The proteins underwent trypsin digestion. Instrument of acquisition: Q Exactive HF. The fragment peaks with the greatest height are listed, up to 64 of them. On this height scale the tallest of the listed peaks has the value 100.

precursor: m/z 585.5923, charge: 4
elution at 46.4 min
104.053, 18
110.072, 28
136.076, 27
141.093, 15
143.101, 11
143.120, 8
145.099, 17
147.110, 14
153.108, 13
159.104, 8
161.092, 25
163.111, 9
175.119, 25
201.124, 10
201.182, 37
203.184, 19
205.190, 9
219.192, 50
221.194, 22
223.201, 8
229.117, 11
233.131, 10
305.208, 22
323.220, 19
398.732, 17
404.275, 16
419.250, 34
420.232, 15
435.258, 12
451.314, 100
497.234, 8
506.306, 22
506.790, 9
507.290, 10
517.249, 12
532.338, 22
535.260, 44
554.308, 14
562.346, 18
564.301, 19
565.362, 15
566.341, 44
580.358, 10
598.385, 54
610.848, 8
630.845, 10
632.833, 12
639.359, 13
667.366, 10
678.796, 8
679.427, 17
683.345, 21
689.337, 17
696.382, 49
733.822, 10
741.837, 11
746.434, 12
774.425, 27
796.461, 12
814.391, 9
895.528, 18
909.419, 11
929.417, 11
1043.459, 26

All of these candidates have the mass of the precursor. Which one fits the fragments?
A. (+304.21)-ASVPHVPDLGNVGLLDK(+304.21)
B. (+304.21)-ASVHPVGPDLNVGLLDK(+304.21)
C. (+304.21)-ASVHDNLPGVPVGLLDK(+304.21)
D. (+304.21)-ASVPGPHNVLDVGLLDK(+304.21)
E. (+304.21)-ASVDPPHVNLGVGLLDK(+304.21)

Best fit: A
b and y ions matched: 12 for A, 10 for B, 6 for C, 6 for D and 7 for E.

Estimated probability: 0.99
Ions assigned:
Imm-H	110.072
b5++	398.732
y1+	451.314
int. PDLGN	497.234
b8++	554.308
b3+	562.346
y2+	566.341
b9++	610.848
b10++	639.359
y3+	679.427
b11++	696.382
b13++	774.425
b5+	796.461
b6+	895.528